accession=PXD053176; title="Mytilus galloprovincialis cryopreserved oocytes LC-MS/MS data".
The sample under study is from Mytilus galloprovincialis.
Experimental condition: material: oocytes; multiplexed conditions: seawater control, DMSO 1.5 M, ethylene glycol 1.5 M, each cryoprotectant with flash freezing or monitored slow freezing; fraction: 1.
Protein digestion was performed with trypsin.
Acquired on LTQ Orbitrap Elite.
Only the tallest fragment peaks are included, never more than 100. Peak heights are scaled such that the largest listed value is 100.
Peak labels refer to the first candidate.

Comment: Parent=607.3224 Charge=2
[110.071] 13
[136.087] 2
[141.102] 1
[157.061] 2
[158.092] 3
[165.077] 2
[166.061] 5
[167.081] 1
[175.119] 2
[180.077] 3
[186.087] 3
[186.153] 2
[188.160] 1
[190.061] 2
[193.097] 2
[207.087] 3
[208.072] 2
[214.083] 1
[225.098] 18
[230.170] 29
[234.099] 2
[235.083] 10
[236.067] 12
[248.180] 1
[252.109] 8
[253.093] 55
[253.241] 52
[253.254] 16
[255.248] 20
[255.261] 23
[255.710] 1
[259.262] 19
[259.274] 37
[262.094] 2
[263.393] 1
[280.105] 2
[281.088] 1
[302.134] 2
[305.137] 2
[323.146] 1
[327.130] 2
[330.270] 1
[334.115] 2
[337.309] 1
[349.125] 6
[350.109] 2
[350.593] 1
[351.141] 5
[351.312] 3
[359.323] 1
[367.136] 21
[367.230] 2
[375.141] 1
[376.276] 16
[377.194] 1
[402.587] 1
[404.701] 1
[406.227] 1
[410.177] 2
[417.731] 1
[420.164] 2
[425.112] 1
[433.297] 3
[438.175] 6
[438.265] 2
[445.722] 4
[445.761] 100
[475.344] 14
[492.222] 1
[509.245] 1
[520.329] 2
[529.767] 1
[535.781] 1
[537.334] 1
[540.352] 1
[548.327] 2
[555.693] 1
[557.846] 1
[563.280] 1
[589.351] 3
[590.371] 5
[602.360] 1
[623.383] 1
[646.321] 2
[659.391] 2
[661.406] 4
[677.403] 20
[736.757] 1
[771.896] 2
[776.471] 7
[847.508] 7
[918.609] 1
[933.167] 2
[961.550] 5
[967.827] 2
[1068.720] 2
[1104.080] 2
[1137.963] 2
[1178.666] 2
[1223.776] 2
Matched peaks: 376.276 y1 +K[+229.1629]; 475.344 y2 +V; 590.371 y3 +D; 677.403 y4 +S; 776.471 y5 +V; 847.508 y6 +A; 961.550 y7 +N; 253.093 b2 +DH; 367.136 b3 +N; 438.175 b4 +A; 659.391 y4-H2O; 235.083 b2-H2O; 349.125 b3-H2O; 350.109 b3-NH3; 420.164 b4-H2O; 225.098 a2; 410.177 a4; 302.134 int VSD; 323.146 int HNA; 110.071 imm. H; 230.170 cleaved tag
Interpretation: DHNAVSDVK[+229.1629] (0.99)
Modified residues: a TMT 6/10/11-plex tag on K9
Matched intensity: 36%
Cleavages seen: 7 of 8
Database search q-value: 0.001
Protein: Cathepsin F (MGAL_10B019007, A0A8B6GN74)
Precursor neutral mass: 1212.630 Da